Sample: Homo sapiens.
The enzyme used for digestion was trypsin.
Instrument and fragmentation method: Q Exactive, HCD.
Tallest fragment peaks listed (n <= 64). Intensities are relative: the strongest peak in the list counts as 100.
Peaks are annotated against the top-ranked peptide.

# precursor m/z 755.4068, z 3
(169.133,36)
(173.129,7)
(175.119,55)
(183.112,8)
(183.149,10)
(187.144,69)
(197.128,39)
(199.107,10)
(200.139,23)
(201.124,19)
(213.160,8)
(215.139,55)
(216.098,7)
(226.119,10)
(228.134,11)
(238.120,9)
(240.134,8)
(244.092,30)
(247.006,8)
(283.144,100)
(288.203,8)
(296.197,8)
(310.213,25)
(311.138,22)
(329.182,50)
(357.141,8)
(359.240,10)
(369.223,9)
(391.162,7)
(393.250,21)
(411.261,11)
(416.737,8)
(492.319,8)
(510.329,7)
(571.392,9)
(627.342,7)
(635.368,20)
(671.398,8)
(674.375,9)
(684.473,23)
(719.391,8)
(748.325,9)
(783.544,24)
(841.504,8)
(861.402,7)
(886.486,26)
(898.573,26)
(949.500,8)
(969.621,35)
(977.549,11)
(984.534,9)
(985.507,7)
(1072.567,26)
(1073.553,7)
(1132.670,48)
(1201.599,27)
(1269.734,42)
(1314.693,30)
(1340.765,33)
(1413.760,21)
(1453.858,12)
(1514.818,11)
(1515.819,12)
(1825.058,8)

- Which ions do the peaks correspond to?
  m/z 175.119: y1
m/z 288.203: y2
m/z 571.392: y5
m/z 684.473: y6
m/z 783.544: y7
m/z 898.573: y8
m/z 1132.670: y10
m/z 1269.734: y11
m/z 635.368: y11++
m/z 1340.765: y12
m/z 1453.858: y13
m/z 977.549: y18++
m/z 311.138: b2
m/z 283.144: a2
m/z 391.162: internal FNE

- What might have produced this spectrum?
  YFNEGTVLAHYADVLGLLLR
Chance of being right: 99%

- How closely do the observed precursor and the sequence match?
  Calculation gives m/z 755.4073, hence an error of -0.7 ppm.

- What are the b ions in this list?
  b2.

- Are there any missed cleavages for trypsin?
  Count: 0.